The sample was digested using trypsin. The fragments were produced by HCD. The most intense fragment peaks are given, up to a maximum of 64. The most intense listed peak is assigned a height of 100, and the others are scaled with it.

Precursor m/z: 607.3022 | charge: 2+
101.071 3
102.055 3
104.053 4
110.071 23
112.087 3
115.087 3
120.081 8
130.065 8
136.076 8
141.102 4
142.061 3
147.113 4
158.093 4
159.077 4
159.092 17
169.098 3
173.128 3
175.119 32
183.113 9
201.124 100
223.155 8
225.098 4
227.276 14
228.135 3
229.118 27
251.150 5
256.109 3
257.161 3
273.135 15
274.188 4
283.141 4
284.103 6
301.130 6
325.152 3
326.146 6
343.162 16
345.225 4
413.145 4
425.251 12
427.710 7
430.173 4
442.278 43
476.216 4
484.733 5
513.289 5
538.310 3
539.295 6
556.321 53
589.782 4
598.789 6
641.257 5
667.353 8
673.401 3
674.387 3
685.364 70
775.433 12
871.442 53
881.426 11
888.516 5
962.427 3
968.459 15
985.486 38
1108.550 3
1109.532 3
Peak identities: 175.119 is y1, 274.188 is y2, 345.225 is y3, 442.278 is y4, 556.321 is y5, 685.364 is y6, 871.442 is y7, 985.486 is y8, 229.118 is b2, 343.162 is b3, 158.093 is y1-NH3, 257.161 is y2-NH3, 425.251 is y4-NH3, 539.295 is y5-NH3, 667.353 is y6-H2O, 427.710 is y7-NH3^2+, 968.459 is y8-NH3, 484.733 is y8-NH3^2+, 325.152 is b3-H2O, 641.257 is b5-NH3, 201.124 is a2, 598.789 is precursor-NH3^2+, 141.102 is internal PA-CO, 169.098 is internal PA, 228.135 is internal LN, 273.135 is internal NW-CO, 283.141 is internal NPA, 301.130 is internal NW, 430.173 is internal NWE, 102.055 is imm E, 112.087 is imm R-NH3, 159.092 is imm W
Likeliest peptide: DLNWENPAVR, probability 99%
Molecular formula: C53H80N16O17
Theoretical neutral mass: 1212.5887 Da
Error: +0.9 ppm
Matched intensity: 76%
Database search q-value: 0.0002
Peptide ends: one end was not made by the enzyme
Residues the ladder does not order: D1-L2